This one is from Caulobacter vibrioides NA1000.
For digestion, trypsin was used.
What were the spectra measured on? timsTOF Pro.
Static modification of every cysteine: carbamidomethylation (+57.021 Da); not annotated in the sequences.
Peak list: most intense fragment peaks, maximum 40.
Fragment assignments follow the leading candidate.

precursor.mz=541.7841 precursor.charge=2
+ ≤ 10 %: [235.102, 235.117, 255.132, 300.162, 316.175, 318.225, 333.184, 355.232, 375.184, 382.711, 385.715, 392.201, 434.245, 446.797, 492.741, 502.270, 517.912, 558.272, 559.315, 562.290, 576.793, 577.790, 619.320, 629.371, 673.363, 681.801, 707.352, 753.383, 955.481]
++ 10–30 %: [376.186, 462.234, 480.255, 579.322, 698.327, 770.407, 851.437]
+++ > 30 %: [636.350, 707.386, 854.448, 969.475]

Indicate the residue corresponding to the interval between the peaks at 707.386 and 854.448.
A residue mass of 147.068, that of phenylalanine (F), matches the observed gap of 147.062.

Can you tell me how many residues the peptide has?
Its length is 10 residues.

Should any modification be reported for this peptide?
Negative.

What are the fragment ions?
480.255 y4, 579.322 y5 +V, 636.350 y6 +G, 707.386 y7 +A, 854.448 y8 +F, 969.475 y9 +D, 376.186 b3 +IDF, 300.162 y3-NH3, 562.290 y5-NH3, 619.320 y6-NH3

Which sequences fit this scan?
IDFAGVYAAR
Estimated confidence: confident

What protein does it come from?
Protein-export protein SecB (secB, B8GW20), residues 142 to 151.

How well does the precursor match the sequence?
Calculation gives m/z 541.7851, hence an error of -1.8 ppm.